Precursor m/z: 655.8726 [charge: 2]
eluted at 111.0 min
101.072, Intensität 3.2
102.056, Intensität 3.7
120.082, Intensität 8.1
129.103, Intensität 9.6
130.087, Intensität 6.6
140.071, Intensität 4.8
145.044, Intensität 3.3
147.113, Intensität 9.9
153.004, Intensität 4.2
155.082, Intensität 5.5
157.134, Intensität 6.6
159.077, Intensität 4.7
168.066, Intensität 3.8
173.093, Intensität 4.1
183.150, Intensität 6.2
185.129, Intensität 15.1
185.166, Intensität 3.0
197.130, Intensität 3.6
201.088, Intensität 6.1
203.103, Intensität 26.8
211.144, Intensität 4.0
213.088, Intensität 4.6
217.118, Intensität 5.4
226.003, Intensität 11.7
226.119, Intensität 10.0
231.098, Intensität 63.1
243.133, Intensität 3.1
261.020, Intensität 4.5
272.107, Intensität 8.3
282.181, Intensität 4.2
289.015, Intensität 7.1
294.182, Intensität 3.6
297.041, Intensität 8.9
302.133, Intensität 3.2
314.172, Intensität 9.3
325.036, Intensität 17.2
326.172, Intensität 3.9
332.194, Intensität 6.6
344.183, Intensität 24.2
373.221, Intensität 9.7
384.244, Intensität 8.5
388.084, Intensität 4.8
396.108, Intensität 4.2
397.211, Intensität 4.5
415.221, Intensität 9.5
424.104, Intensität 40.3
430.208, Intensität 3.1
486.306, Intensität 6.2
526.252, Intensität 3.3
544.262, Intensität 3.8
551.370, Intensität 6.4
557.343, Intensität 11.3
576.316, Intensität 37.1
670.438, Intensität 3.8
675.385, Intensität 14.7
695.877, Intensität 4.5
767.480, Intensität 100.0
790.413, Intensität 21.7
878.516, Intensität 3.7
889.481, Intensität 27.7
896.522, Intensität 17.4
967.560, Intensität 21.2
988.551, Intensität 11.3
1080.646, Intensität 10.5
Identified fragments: y2 217.118 | y3 373.221 | y4 486.306 | y5 557.343 | y7 767.480 | y7++ 384.244 | y8 896.522 | y9 967.560 | y10 1080.646 | b2 231.098 | b3 344.183 | b4 415.221 | b5 544.262 | y1-H2O 102.056 | y8-H2O 878.516 | b2-H2O 213.088 | b3-H2O 326.172 | b4-H2O 397.211 | b5-H2O 526.252 | a2 203.103 | int LA-CO 157.134 | int AE-CO 173.093 | int PI-CO 183.150 | int LA 185.129 | int AE 201.088 | int PI 211.144 | int EL 243.133 | int PIA 282.181 | int ELA 314.172 | int PIAIR 551.370
Best candidate: TELAEPIAIRPT [99%]
Molecular formula: C58H99N15O19 | Theoretical neutral mass: 1309.7242 Da | Error: +4.9 ppm | Share of listed intensity explained: 56% | Protein match: Bifunctional glutamate/proline--tRNA ligase (EPRS1, P07814) | Protein positions: 1110-1121 | Taxon: Homo sapiens | Observed mass: 1309.731 Da | Residues the ladder does not order: T1-E2, P6-I7, P11-T12

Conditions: Organism of origin: Homo sapiens. Conditions of this sample: method: Q Exactive, LC-MS/MS. The experiment used HCD for fragmentation.